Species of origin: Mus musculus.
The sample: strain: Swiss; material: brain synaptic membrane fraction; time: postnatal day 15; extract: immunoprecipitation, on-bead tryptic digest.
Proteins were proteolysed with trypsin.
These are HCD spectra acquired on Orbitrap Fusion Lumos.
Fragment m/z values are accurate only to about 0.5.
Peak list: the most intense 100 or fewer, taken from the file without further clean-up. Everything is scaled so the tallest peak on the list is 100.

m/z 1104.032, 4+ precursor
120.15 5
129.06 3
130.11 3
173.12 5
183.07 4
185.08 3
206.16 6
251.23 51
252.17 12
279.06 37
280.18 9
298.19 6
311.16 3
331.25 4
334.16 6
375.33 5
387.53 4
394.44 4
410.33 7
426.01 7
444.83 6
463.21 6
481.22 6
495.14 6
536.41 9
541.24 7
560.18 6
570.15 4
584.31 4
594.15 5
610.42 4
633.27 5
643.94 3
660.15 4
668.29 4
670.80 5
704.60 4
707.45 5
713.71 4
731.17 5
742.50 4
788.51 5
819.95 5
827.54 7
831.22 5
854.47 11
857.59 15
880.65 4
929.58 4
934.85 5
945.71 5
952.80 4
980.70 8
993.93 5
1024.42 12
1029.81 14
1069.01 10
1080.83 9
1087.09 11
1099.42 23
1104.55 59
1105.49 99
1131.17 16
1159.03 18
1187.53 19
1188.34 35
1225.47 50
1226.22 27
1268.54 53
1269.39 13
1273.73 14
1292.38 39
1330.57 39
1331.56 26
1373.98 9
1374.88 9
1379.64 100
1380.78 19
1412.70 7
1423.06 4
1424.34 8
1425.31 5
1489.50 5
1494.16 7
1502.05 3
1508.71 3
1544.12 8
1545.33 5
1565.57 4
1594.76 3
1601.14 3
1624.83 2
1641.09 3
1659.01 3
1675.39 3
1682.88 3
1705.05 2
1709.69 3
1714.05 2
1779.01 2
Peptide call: MFFDAELSQMQTHVSDTSVVLSMDNNRNLDLDSIIAEVK (90%)
Mods: none; Formula: C188H302N50O66S3; Matched intensity: 19%; Backbone bonds with an ion: 10 of 38; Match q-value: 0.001; From protein: Keratin, type II cytoskeletal 5 (KRT5, P13647); Residues: 305-343; Order taken from the database: M1-F2, F3-D4, A5-L7, S8-H13, V14-D16, T17-V20, M23-D24, N25-A36, E37-K39
Fragment ions: 120.15 imm(F), 129.06 y(1)-H2O+, 130.11 y(1)-NH3+, 251.23 a(2)+, 279.06 b(2)+, 375.33 y(3)+, 541.24 b(4)+, 594.15 b(5)-H2O+, 742.50 y(7)-NH3+, 854.47 b(7)+, 857.59 y(15)++ or y(8)-NH3+, 980.70 y(17)++, 1024.42 y(18)++, 1069.01 b(19)-H2O++, 1080.83 y(19)++, 1187.53 y(32)+++, 1273.73 y(23)++, 1424.34 y(26)++, 1714.05 y(15)+